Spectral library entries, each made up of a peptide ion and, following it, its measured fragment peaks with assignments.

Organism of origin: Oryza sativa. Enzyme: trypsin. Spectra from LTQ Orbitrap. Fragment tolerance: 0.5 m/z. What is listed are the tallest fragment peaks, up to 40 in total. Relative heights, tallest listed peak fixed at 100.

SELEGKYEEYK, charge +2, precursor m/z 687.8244
> (217.04,11) [b_2]
> (292.18,7) [y_2-H2O]
> (310.22,40) [y_2]
> (311.24,8)
> (378.20,5)
> (421.35,9) [y_6-H2O^2]
> (423.27,5)
> (430.81,5)
> (458.91,16) [y_7^2]
> (514.44,11) [y_8-H2O^2]
> (523.52,5) [y_8^2]
> (568.46,6)
> (580.05,100) [y_9^2]
> (594.15,20)
> (594.96,8)
> (607.29,5)
> (644.40,12) [y_10^2 or b_6]
> (661.16,10)
> (669.76,5)
> (678.93,5) [p-H2O^2]
> (731.35,30) [y_5]
> (732.42,8) [y_5 isotope]
> (849.39,14)
> (859.44,9) [y_6]
> (898.35,6) [y_7-H2O]
> (899.44,6) [y_7-NH3]
> (916.47,66) [y_7]
> (917.53,26) [y_7 isotope]
> (918.46,9)
> (936.36,14) [b_8]
> (1027.44,10) [y_8-H2O]
> (1045.47,33) [y_8]
> (1046.46,12) [y_8 isotope]
> (1047.46,8)
> (1065.43,56) [b_9]
> (1066.55,19) [b_9 isotope]
> (1158.54,15) [y_9]
> (1159.51,7) [y_9 isotope]
> (1228.44,12) [b_10]
> (1229.48,7) [b_10 isotope]
Est. probability: 0.99

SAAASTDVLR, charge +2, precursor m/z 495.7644
> (159.12,11) [b_2]
> (175.13,9) [y_1]
> (184.99,12)
> (230.23,20) [b_3]
> (256.14,4)
> (273.22,5) [a_4]
> (288.27,8) [y_2]
> (301.07,30) [b_4]
> (352.17,5)
> (370.25,6)
> (387.34,6) [y_3]
> (388.10,13) [b_5]
> (398.77,8)
> (407.78,38) [y_8-H2O^2]
> (416.74,29) [y_8^2]
> (453.11,5)
> (461.50,4)
> (468.55,4)
> (477.69,57)
> (478.93,6)
> (483.21,6)
> (486.67,70) [p-H2O^2]
> (487.43,9)
> (603.36,40) [y_5]
> (604.32,5)
> (613.44,5)
> (654.32,15)
> (656.00,5)
> (672.32,4) [y_6-H2O]
> (685.32,4) [b_8-H2O]
> (690.37,100) [y_6]
> (703.24,4) [b_8]
> (725.28,4)
> (743.50,4) [y_7-H2O]
> (761.40,50) [y_7]
> (798.20,5)
> (814.48,4) [y_8-H2O]
> (816.33,10) [b_9]
> (819.52,7)
> (832.50,57) [y_8]
Est. probability: 0.99

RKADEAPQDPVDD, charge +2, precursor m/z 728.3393
> (312.25,4)
> (341.23,2)
> (427.22,3) [y_4-H2O]
> (445.15,26) [y_4]
> (446.27,1) [y_4 isotope]
> (471.38,7) [b_4]
> (506.19,5)
> (533.28,2)
> (537.39,1)
> (560.23,3) [y_5]
> (582.13,1)
> (590.44,1)
> (595.35,1)
> (600.37,5) [b_5]
> (604.27,16) [b_11^2]
> (605.12,1)
> (652.23,4)
> (653.14,4)
> (661.92,59) [b_12^2]
> (670.75,11)
> (671.42,27) [b_6]
> (672.46,2) [b_6 isotope]
> (675.05,2)
> (692.26,6)
> (693.01,3)
> (710.39,3)
> (718.56,3)
> (719.35,7) [p-H2O^2]
> (719.99,2)
> (768.35,2)
> (785.24,16) [y_7]
> (786.38,1) [y_7 isotope]
> (856.38,4) [y_8]
> (896.53,8) [b_8]
> (897.61,1) [b_8 isotope]
> (985.24,4) [y_9]
> (993.46,3) [b_9-H2O]
> (994.47,1)
> (1011.38,100) [b_9]
> (1012.50,14) [b_9 isotope]
Est. probability: 0.99

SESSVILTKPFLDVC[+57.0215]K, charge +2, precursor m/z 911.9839
> (307.30,9) [y_2]
> (320.26,4)
> (355.03,6)
> (406.20,9) [y_3]
> (454.14,13)
> (472.17,14) [b_5-H2O]
> (521.32,6) [y_4]
> (567.32,8)
> (585.11,16)
> (630.24,4)
> (667.44,8) [y_11^2]
> (680.30,5)
> (698.33,6) [b_7-H2O]
> (700.44,8) [b_13-H2O^2]
> (716.66,5)
> (763.28,4) [y_6-H2O]
> (781.39,9) [y_6]
> (799.36,9) [b_8-H2O]
> (804.06,22) [y_14^2]
> (817.35,4) [b_8]
> (829.80,5)
> (860.33,9) [y_7-H2O]
> (866.55,5)
> (878.46,100) [y_7]
> (879.42,17) [y_7 isotope]
> (894.13,5)
> (988.47,5) [y_8-H2O]
> (1006.50,40) [y_8]
> (1007.49,5) [y_8 isotope]
> (1107.57,64) [y_9]
> (1108.66,14) [y_9 isotope]
> (1193.72,4)
> (1202.67,5) [y_10-H2O]
> (1220.61,63) [y_10]
> (1221.66,15) [y_10 isotope]
> (1302.54,5)
> (1333.70,36) [y_11]
> (1334.69,10) [y_11 isotope]
> (1417.78,23) [b_13]
> (1516.59,11)
Est. probability: 0.99

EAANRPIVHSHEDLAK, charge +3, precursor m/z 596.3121
> (331.31,13) [y_3]
> (400.55,4)
> (459.97,5)
> (469.01,12) [y_8^2]
> (480.66,8)
> (485.87,5)
> (494.83,5) [b_9^2]
> (495.83,8)
> (529.16,5)
> (529.95,4)
> (538.28,6) [b_10^2]
> (553.48,7)
> (578.35,6)
> (584.64,100)
> (586.78,9)
> (587.55,5)
> (662.50,4)
> (671.40,4) [b_12^2]
> (712.23,9) [y_6]
> (719.82,32) [b_13-H2O^2]
> (720.58,24)
> (729.10,37) [b_13^2]
> (734.45,4) [b_7-H2O]
> (758.58,4) [y_13^2]
> (776.61,11) [b_14-H2O^2]
> (785.29,8)
> (786.04,6)
> (794.14,13) [y_14^2]
> (799.37,14) [y_7]
> (800.45,4) [y_7 isotope]
> (803.11,4)
> (811.79,19) [b_15-H2O^2]
> (812.56,22)
> (821.15,30) [b_15^2]
> (821.99,4)
> (830.07,7)
> (833.30,6)
> (851.44,9) [b_8]
> (852.55,4) [b_8 isotope]
> (970.45,4) [b_9-H2O]
Est. probability: 0.99